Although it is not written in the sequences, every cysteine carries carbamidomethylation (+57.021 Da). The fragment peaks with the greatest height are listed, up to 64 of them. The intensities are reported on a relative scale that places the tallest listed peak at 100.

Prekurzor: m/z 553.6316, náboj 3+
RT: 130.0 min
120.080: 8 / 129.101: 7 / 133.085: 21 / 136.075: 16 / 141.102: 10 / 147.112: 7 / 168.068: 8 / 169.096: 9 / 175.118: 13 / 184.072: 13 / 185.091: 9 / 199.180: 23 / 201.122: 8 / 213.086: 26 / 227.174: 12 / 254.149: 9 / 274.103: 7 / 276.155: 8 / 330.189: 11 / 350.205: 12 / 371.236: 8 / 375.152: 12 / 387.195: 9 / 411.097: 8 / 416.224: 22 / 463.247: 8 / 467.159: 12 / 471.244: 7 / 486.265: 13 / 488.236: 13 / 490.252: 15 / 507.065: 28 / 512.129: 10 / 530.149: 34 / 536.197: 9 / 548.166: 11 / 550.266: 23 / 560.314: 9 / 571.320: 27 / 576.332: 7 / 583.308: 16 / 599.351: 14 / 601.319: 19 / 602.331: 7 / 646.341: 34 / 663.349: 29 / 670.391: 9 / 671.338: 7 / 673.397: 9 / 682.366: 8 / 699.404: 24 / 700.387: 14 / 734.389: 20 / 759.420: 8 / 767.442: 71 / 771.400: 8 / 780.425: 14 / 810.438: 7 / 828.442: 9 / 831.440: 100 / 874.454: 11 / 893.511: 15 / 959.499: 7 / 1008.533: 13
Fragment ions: 831.440 [y7]; 767.442 [y7-64]; 663.349 [y5]; 199.180 [a2]; 550.266 [y4]; 416.224 [y7^2]; 734.389 [y6]; 601.319 [b6]; 583.308 [b6-18]; 700.387 [b7]; 599.351 [y5-64]; 175.118 [y1]; 486.265 [y4-64]; 227.174 [b2]; 375.152 [int. TSGE]; 828.442 [b8]; 670.391 [y6-64]; 471.244 [y8-18^2]; 810.438 [b8-18]; 274.103 [int. SGE]; 959.499 [y8]
Ranking:
1) ILTSGEVQPAIDM(+15.99)LR (99%)
Modified residues: oxidation on M13
Elemental formula: C71H123N19O24S
Calculated monoisotopic mass: 1657.8709 Da
Intensity explained: 45%
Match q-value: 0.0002
Source protein: Probable enoyl-CoA hydratase EchA3 (Enoyl hydrase) (Unsaturated acyl-CoA hydratase) (Crotonase) (echA3, I6Y8B5)
Position in protein: 66-80
Protein's organism: Mycobacterium tuberculosis
Neutral mass: 1657.873 Da
Stretches of unproven order: T3-E6, D12-L14

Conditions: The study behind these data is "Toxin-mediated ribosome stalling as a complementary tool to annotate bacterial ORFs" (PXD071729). Organism of origin: Mycobacterium tuberculosis H37Rv. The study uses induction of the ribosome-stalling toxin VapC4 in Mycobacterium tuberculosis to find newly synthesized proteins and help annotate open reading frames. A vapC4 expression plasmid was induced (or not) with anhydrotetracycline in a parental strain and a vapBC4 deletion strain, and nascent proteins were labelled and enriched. Enzymatic digestion was performed using trypsin. MS/MS acquired on Orbitrap Eclipse.